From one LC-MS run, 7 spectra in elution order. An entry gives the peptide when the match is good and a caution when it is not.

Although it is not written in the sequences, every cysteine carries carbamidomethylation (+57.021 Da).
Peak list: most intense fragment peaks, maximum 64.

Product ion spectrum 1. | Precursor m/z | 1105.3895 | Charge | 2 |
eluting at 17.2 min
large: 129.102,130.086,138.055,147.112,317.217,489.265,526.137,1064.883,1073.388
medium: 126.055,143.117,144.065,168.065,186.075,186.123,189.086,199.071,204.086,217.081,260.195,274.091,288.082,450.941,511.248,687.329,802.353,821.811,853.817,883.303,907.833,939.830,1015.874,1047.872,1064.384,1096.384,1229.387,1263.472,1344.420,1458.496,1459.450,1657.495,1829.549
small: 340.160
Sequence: DTDGDGKGDACDDDM[Oxidation]DGDGIK with a sodium ion in place of a proton (+21.982 Da); the site is not settled 0.90
Peak labels: 129.102 -> y1-H2O | 130.086 -> y1-NH3 | 147.112 -> y1 | 186.123 -> internal GK | 189.086 -> a2 | 199.071 -> b2-H2O | 217.081 -> b2 | 260.195 -> y2 | 288.082 -> internal DGD | 317.217 -> y3 | 489.265 -> y5 | 526.137 -> b5 | 687.329 -> y7-CH4SO | 802.353 -> y8-CH4SO | 883.303 -> b9 | 1015.874 -> y20-CH4SO^2+ | 1047.872 -> y20^2+ | 1073.388 -> precursor-CH4SO^2+ | 1096.384 -> precursor-H2O^2+ | 1229.387 -> b12 | 1263.472 -> y12-CH4SO | 1344.420 -> b13 | 1459.450 -> b14 | 1829.549 -> b18-CH4SO

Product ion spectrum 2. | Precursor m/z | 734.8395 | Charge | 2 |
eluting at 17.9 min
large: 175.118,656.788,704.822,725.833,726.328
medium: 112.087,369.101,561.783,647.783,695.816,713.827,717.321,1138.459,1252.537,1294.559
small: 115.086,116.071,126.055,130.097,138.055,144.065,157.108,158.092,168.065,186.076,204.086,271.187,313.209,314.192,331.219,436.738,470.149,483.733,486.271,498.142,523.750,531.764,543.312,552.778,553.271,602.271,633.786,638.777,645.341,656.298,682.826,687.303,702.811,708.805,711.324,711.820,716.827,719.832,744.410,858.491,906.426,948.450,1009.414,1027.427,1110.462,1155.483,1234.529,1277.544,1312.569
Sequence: SGSDEVQVGQERR and a sodium ion in place of a proton (+21.982 Da), position not fixed by the fragments 0.90
Peak labels: 112.087 -> Imm-R-NH3 | 157.108 -> y1-H2O | 158.092 -> y1-NH3 | 175.118 -> y1 | 313.209 -> y2-H2O | 314.192 -> y2-NH3 | 331.219 -> y2 | 369.101 -> b4 | 436.738 -> y7^2+ | 470.149 -> a5 | 486.271 -> y8^2+ | 498.142 -> b5 | 638.777 -> b12-H2O^2+ | 645.341 -> y5 | 647.783 -> b12^2+ | 725.833 -> precursor-H2O^2+ | 726.328 -> precursor-NH3^2+ | 744.410 -> y6 | 1009.414 -> b10 | 1110.462 -> a11 | 1138.459 -> b11 | 1277.544 -> b12-NH3 | 1294.559 -> b12

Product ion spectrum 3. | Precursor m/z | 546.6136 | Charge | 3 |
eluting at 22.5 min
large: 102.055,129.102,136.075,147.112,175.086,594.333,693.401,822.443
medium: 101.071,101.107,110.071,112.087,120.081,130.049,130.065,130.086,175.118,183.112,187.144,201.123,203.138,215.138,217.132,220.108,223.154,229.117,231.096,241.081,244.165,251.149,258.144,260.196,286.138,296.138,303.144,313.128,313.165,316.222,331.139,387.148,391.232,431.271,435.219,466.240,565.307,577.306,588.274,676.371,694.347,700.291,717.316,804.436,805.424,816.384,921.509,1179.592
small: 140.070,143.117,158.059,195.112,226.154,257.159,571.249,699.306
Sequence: KW[Oxidation]QEEVEVYRQK 0.75
Peak labels: 101.071 -> Imm-Q | 101.107 -> a1 | 102.055 -> Imm-E | 112.087 -> Imm-R-NH3 | 129.102 -> y1-H2O | 130.086 -> y1-NH3 | 136.075 -> Imm-Y | 147.112 -> y1 | 257.159 -> y2-H2O | 258.144 -> y2-NH3 | 313.165 -> b2-H2O | 387.148 -> internal QEE | 431.271 -> y3 | 571.249 -> b4-NH3 | 577.306 -> y4-NH3 | 588.274 -> b4 | 594.333 -> y4 | 676.371 -> y5-NH3 | 693.401 -> y5 | 699.306 -> b5-H2O | 700.291 -> b5-NH3 | 717.316 -> b5 | 804.436 -> y6-H2O | 805.424 -> y6-NH3 | 816.384 -> b6 | 822.443 -> y6 | 921.509 -> y7 | 1179.592 -> y9

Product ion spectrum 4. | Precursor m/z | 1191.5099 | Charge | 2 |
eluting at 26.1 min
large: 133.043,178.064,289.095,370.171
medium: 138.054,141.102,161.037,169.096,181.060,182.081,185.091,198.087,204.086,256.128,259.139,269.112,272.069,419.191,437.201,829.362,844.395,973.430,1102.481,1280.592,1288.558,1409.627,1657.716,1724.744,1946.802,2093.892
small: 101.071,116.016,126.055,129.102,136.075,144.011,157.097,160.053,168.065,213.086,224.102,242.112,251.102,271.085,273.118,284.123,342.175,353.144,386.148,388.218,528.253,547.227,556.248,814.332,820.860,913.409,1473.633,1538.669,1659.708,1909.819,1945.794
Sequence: CQPSGQWEEPRITCTDPASY 0.99
Peak labels: 101.071 -> Imm-Q | 133.043 -> a1 | 136.075 -> Imm-Y | 182.081 -> y1 | 224.102 -> internal PSG-H2O | 242.112 -> internal PSG | 251.102 -> y2-H2O | 256.128 -> internal PAS | 269.112 -> y2 | 271.085 -> b2-H2O | 272.069 -> b2-NH3 | 273.118 -> internal SGQ | 284.123 -> internal DPA | 289.095 -> b2 | 370.171 -> internal QPSG | 386.148 -> b3 | 419.191 -> y4-H2O | 437.201 -> y4 | 556.248 -> internal PSGQW | 1102.481 -> y19-H2O^2+ | 1280.592 -> y11 | 1409.627 -> y12 | 1538.669 -> y13 | 1724.744 -> y14 | 1909.819 -> y16 | 1945.794 -> b16 | 1946.802 -> b16 13C | 2093.892 -> y18

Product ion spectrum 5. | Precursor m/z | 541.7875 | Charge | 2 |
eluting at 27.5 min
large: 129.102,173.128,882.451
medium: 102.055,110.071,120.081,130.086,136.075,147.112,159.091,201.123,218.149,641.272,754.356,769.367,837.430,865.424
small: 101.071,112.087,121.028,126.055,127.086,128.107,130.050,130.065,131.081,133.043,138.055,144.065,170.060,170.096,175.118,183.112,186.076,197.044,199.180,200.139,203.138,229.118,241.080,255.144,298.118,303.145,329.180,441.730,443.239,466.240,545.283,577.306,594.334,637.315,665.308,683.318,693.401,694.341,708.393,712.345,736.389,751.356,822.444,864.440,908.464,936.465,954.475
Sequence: SLLGTLEEAK with a sodium ion in place of a proton (+21.982 Da) (unlocalised) 0.90
Peak labels: 102.055 -> Imm-E | 129.102 -> y1-H2O | 130.086 -> y1-NH3 | 147.112 -> y1 | 173.128 -> a2 | 183.112 -> b2-H2O | 200.139 -> y2-H2O | 201.123 -> b2 | 218.149 -> y2 | 441.730 -> y8^2+ | 694.341 -> y6-H2O | 712.345 -> y6 | 751.356 -> y7-H2O | 769.367 -> y7 | 837.430 -> a8 | 864.440 -> y8-H2O | 865.424 -> b8 | 882.451 -> y8 | 908.464 -> a9 | 936.465 -> b9

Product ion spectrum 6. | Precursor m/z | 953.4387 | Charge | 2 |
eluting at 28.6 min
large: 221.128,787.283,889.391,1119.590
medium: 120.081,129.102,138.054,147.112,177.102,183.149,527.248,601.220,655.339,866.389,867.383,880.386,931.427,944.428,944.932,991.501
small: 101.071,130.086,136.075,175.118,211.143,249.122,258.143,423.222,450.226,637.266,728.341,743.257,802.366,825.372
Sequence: TFGSGEADCGLRPLFEK with a sodium ion in place of a proton (+21.982 Da) (unlocalised) 0.40
Peak labels: 120.081 -> Imm-F | 129.102 -> y1-H2O | 130.086 -> y1-NH3 | 147.112 -> y1 | 183.149 -> internal PL-CO | 211.143 -> internal PL | 221.128 -> a2 | 249.122 -> b2 | 258.143 -> y2-H2O | 423.222 -> y3 | 601.220 -> b6 | 637.266 -> b12^2+ | 787.283 -> b8 | 880.386 -> b16^2+ | 944.428 -> precursor-H2O^2+ | 944.932 -> precursor-NH3^2+ | 1119.590 -> y9

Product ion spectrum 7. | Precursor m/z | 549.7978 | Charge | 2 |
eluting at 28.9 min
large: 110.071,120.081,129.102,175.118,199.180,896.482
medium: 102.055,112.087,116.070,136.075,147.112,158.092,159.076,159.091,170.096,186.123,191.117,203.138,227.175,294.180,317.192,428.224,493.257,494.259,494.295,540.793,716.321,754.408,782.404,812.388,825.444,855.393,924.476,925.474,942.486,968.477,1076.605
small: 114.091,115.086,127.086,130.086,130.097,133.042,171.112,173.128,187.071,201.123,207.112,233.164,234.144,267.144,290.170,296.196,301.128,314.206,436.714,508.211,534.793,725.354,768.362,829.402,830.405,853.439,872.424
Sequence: LLSFLGEAAR, carrying a sodium ion in place of a proton (+21.982 Da) at an undetermined site 0.90
Peak labels: 112.087 -> Imm-R-NH3 | 120.081 -> Imm-F | 158.092 -> y1-NH3 | 175.118 -> y1 | 199.180 -> a2 | 227.175 -> b2 | 296.196 -> b3-H2O | 314.206 -> b3 | 317.192 -> y3 | 436.714 -> y8^2+ | 493.257 -> y9^2+ | 508.211 -> y5-NH3 | 540.793 -> precursor-H2O^2+ | 754.408 -> a7 | 768.362 -> y7-NH3 | 782.404 -> b7 | 825.444 -> a8 | 853.439 -> b8 | 855.393 -> y8-NH3 | 872.424 -> y8 | 896.482 -> a9 | 924.476 -> b9 | 968.477 -> y9-NH3

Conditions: Organism: Equus caballus. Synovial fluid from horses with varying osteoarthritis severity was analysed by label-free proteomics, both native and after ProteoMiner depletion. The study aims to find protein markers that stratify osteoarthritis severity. Proteolysis was carried out with trypsin. Recorded on Q Exactive.